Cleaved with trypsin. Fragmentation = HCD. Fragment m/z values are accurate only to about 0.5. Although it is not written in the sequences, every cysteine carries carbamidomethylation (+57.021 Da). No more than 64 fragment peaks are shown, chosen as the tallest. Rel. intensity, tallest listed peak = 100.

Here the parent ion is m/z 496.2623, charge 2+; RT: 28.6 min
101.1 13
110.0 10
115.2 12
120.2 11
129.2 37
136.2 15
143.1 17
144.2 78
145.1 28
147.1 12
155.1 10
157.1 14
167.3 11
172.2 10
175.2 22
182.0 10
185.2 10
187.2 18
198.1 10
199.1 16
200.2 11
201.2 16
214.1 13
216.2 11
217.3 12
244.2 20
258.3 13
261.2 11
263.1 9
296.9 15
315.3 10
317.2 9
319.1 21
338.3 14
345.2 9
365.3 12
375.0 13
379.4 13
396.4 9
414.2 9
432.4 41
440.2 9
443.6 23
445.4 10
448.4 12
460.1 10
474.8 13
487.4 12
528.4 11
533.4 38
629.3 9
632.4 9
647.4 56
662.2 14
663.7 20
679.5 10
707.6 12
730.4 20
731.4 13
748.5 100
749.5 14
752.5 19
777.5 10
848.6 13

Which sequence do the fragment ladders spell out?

Taking the precursor at m/z 496.2623 with its charge of 2+, we get a neutral mass of 990.510 Da.

Stepping through the y ions from the C-terminus, beginning from water plus a proton (19.018):
y1 175.2: +156.2 = R
y3 319.1: +143.9 = possibly G + S
y4 432.4: +113.3 = L/I
y5 533.4: +101.0 = T
y6 647.4: +114.0 = N
y7 748.5: +101.1 = T
Final y -> MH+: 243.0 = possibly D + K/Q, or E + N, or G + W, or R + S

The b series is read from the N-terminus and starts from a proton (1.007):
b2 145.1: +144.1 = possibly G + S
b3 244.2: +99.1 = V
b4 345.2: +101.0 = T

Reading, N- to C-terminus: [gap 144.1]VTNTL[gap 143.9]R (unresolved stretches are given as masses). L is written for L/I.

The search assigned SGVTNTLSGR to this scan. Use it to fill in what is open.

SG weighs 144.053, for the gap of 144.1.
SG weighs 144.053, for the gap of 143.9.
Calculated mass 990.509 Da; observed 990.510 Da.

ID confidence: 99%
Matched peaks: 175.2: y(1); 319.1: y(3); 432.4: y(4); 533.4: y(5); 647.4: y(6); 748.5: y(7); 375.0: y(7)^2; 145.1: b(2); 244.2: b(3); 345.2: b(4); 730.4: y(7)-H2O; 216.2: a(3); 487.4: p-H2O^2; 749.5: y(7) 13C